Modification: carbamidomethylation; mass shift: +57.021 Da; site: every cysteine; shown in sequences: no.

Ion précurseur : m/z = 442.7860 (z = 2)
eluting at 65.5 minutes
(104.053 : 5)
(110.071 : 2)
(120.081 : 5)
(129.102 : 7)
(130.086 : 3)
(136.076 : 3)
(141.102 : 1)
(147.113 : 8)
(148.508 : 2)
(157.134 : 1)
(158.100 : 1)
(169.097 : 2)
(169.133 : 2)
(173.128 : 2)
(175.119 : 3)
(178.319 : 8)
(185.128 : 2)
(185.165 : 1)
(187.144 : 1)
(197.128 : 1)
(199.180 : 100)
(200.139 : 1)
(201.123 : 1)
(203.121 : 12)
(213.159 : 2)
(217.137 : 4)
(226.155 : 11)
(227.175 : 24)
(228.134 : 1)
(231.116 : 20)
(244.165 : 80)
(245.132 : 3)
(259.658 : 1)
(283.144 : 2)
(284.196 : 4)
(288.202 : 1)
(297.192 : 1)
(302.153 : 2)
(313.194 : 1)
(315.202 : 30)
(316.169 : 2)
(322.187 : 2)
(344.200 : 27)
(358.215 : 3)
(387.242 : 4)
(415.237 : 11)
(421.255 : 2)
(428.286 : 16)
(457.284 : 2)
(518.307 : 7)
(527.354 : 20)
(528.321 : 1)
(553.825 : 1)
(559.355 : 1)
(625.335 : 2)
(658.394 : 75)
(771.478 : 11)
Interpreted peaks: y1 147.113, y2 244.165, y3 315.202, y4 428.286, y5 527.354, y6 658.394, y7 771.478, b2 227.175, b3 358.215, b4 457.284, y1-H2O 129.102, y1-NH3 130.086, y2-H2O 226.155, y3-H2O 297.192, a2 199.180, internal AP-CO 141.102, internal IA-CO 157.134, internal AP 169.097, internal IA 185.128, internal VI-CO 185.165, internal MV-CO 203.121, internal VI 213.159, internal IM-CO 217.137, internal MV 231.116, internal IM 245.132, internal VIA 284.196, internal IMV 344.200, internal MVIA 415.237, M immonium 104.053
Putative peptide: LIMVIAPK - low, 50%; alternatively LLMVIAPK - low, 50%
These differ only by I and L, which have the same mass.
Precursor neutral mass: 883.557 Da

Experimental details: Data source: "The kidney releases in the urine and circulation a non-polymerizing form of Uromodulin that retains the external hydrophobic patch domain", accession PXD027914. Sample conditions: organism: Homo sapiens; method: Orbitrap Fusion Lumos, trypsin digest, EThcD. The sample was digested using trypsin. MS/MS fragmentation: HCD.